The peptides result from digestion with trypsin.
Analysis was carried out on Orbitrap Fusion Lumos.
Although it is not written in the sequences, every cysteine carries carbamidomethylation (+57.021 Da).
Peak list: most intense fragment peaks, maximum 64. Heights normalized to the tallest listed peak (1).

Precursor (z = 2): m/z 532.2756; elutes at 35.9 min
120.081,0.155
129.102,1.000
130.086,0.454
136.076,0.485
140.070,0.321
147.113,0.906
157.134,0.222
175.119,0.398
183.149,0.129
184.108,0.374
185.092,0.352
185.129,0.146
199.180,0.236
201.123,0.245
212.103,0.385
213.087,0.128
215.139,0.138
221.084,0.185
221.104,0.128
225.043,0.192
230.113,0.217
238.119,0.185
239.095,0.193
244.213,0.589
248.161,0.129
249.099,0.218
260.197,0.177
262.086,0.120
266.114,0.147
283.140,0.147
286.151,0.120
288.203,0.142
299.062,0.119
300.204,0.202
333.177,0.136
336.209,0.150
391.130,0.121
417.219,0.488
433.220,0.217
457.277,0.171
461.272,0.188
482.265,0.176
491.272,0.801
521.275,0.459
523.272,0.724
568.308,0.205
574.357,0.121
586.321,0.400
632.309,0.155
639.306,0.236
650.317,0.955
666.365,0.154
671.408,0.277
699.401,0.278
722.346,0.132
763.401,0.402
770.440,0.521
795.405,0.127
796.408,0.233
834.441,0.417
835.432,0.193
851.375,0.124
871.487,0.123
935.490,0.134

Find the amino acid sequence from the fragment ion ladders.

For the precursor at m/z 532.2756 in charge state 2+, the neutral mass is 1062.537 Da.

Stepping through the y ions from the C-terminus, beginning from water plus a proton (19.018):
y1 147.113: +128.095 = K
y2 260.197: +113.084 = L/I
y4 521.275: +261.078 = a gap (could be C(+57.02) + T, or M(+15.99) + N, in either order)
y5 650.317: +129.042 = E
y6 763.401: +113.084 = L/I
y7 834.441: +71.040 = A
y8 935.490: +101.049 = T
Subtract the last y ion from the whole peptide (MH+): 128.05 = Q

These singly charged ions give only part of the sequence: QTALE<gap 261.078>LK. Any L could be I.

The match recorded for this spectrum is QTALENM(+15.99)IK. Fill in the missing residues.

Gap 261.078 -> NM(+15.99) (261.078)
Whole peptide: calculated 1062.538 Da, measured 1062.537.

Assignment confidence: firm, 99%
Interpreted peaks: 147.11 y1, 260.20 y2, 521.28 y4, 650.32 y5, 763.40 y6, 834.44 y7, 935.49 y8, 230.11 b2, 129.10 y1-H2O, 130.09 y1-NH3, 457.28 y4-CH4SO, 586.32 y5-CH4SO, 632.31 y5-H2O, 699.40 y6-CH4SO, 770.44 y7-CH4SO, 871.49 y8-CH4SO, 212.10 b2-H2O, 213.09 b2-NH3, 283.14 b3-H2O, 639.31 b6-H2O, 523.27 parent-H2O++, 391.13 int. ENM(+15.99)